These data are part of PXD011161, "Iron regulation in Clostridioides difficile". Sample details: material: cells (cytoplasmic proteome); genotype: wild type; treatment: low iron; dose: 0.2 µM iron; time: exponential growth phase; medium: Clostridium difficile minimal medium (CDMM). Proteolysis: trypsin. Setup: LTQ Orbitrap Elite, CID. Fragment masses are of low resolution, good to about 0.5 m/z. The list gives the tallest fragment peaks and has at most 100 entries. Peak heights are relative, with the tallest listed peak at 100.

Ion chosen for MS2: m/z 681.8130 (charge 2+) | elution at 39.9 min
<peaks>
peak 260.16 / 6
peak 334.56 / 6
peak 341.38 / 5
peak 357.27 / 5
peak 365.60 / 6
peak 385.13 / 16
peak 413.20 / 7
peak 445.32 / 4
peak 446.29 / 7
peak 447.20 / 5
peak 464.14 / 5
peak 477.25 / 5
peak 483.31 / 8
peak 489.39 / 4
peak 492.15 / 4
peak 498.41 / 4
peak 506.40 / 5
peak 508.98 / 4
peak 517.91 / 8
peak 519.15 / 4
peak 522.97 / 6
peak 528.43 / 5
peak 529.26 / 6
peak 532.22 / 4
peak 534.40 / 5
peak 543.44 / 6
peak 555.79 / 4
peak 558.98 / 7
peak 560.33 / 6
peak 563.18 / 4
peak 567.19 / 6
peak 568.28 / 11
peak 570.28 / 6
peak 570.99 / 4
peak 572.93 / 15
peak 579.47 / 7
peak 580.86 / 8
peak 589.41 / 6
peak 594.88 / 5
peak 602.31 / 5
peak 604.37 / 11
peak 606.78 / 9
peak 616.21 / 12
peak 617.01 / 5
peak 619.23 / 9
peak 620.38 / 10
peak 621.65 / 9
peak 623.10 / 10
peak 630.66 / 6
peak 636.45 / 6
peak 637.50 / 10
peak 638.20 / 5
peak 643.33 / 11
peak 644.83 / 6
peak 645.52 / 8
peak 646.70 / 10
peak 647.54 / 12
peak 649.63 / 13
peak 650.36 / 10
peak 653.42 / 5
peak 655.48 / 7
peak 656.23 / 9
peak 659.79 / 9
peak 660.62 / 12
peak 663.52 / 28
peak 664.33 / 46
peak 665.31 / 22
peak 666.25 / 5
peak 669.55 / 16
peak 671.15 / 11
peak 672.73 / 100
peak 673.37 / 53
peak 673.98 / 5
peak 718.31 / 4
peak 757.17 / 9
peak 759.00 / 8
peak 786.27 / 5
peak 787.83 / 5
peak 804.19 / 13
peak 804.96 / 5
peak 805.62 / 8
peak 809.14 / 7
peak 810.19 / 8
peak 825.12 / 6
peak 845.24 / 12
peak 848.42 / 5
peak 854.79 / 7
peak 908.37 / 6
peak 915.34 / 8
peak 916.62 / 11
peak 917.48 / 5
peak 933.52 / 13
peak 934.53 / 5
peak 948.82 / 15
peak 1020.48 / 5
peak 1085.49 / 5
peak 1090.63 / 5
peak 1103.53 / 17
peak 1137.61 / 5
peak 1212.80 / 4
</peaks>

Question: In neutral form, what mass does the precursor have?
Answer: The value is 1361.611 Da, the product of (m/z − 1.00728) and 2.

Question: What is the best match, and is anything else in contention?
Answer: QMGLEDENGEIK (confident)

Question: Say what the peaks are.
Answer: b4-NH3 = 413.20; y4 = 446.29; y5 = 560.33; b6-H2O = 656.23; p-H2O^2 = 672.73; y7 = 804.19; y8 = 933.52; y8 iso1 = 934.53; y10 or b10 = 1103.53

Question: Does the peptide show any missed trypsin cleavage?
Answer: No missed sites.

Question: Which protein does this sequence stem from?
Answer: Permease (purP, A0AB74R5Q5), residues 283 to 294.

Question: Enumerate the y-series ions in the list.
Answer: y4, y5, y7 and y8.